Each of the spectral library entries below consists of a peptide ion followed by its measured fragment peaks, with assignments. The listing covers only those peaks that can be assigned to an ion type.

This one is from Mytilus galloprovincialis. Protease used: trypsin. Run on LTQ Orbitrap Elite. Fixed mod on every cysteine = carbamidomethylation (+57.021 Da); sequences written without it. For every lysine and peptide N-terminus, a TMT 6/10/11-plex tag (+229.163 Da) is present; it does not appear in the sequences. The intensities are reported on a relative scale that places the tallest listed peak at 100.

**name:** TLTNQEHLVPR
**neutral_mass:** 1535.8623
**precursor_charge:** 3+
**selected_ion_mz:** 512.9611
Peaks
101.070,"15.0" = Imm-Q
102.055,"11.9" = Imm-E
110.071,"100.0" = Imm-H
175.119,"24.1" = y1
223.156,"8.7" = int. HL-CO
230.170,"60.4" = intact tag
251.150,"12.7" = int. HL
255.145,"35.1" = y2-NH3
272.172,"47.2" = y2
303.224,"7.6" = a1
331.218,"37.8" = b1
371.240,"35.6" = y3
416.308,"6.7" = a2
444.302,"46.6" = b2
484.324,"82.7" = y4
527.338,"20.2" = b3-H2O
545.350,"44.2" = b3
621.383,"71.4" = y5
631.396,"11.1" = a4
659.393,"61.1" = b4
750.425,"16.6" = y6
759.457,"8.3" = a5
787.452,"23.3" = b5
878.489,"7.4" = y7
888.499,"17.0" = a6
916.493,"39.8" = b6
1093.584,"7.4" = y9
END
Reliability: near certain, 99%

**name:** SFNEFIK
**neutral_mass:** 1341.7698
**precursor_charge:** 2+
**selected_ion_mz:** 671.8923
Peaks
120.081,"8.7" = Imm-F
230.170,"100.0" = intact tag
289.207,"10.9" = a1
317.201,"13.9" = b1
376.276,"37.4" = y1
489.359,"8.5" = y2
550.316,"6.6" = a3
578.314,"14.7" = b3
636.427,"22.1" = y3
679.361,"18.7" = a4
707.358,"57.4" = b4
765.467,"13.8" = y4
826.430,"17.2" = a5
854.423,"38.1" = b5
879.514,"21.5" = y5
967.505,"15.3" = b6
1026.575,"5.6" = y6
END
Reliability: near certain, 99%